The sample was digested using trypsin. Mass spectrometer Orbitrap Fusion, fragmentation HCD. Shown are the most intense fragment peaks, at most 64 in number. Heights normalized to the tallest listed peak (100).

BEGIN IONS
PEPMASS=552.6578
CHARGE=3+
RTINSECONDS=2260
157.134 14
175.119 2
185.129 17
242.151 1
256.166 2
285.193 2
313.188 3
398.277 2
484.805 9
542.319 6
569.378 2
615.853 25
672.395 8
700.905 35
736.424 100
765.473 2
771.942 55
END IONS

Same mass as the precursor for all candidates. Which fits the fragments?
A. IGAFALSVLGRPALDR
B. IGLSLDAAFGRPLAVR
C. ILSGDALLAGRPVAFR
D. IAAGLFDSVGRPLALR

Pick D, IAAGLFDSVGRPLALR.

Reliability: near certain
Fragment ions: a2 at 157.134, y1 at 175.119, b2 at 185.129, internal AGL at 242.151, b3 at 256.166, y5++ at 285.193, b4 at 313.188, y9++ at 484.805, y10++ at 542.319, y5 at 569.378, y11++ at 615.853, y12++ at 672.395, y13++ at 700.905, y14++ at 736.424, y7-NH3 at 765.473, y15++ at 771.942